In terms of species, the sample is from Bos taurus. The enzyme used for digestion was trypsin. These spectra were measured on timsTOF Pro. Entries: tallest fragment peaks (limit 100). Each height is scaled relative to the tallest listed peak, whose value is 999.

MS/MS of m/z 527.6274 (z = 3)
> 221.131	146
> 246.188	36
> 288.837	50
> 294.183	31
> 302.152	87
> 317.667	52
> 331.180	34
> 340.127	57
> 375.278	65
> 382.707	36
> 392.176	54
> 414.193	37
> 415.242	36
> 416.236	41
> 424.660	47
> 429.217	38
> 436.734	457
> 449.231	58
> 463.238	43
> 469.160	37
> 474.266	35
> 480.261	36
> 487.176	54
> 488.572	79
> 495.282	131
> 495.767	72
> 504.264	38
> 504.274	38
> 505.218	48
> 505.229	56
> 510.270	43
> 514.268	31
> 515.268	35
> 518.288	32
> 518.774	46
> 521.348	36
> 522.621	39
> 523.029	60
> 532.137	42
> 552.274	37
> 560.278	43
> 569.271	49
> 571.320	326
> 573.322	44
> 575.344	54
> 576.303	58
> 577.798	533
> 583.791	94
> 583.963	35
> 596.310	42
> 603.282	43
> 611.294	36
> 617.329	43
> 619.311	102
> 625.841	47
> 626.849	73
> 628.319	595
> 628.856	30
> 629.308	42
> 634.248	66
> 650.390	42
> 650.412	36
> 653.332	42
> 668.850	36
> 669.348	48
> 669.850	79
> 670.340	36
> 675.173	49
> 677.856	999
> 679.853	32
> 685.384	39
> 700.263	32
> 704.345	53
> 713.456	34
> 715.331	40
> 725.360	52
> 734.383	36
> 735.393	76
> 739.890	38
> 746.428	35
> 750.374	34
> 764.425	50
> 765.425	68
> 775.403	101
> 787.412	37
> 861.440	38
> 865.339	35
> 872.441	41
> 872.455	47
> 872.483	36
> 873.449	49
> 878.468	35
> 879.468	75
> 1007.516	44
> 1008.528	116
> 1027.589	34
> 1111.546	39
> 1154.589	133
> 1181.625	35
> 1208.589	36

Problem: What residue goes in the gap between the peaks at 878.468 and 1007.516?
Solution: Measured gap 129.048 versus residue mass 129.043: a match to glutamate (E).

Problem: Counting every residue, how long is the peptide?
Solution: 13 residues in total.

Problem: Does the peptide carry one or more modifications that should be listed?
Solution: None.

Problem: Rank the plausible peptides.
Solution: LIVTFENNEFKVK
Estimated confidence: near certain, 99%
Other contenders: n/a

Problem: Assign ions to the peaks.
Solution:
487.176: int. ENNE
504.264: y8++
521.348: y4+
577.798: y9++
619.311: y10-H2O++
628.319: y10++
650.390: y5+
668.850: y11-H2O++
669.348: y11-NH3++
677.856: y11++
685.384: b6-H2O+
746.428: y6-H2O+
764.425: y6+
861.440: y7-NH3+
878.468: y7+
1007.516: y8+
1154.589: y9+

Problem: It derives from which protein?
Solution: Galectin (LGALS2, A0A3Q1MK76), residues 84 to 96.

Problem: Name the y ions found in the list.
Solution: y4, y5, y6, y7, y8, y9, y10 and y11.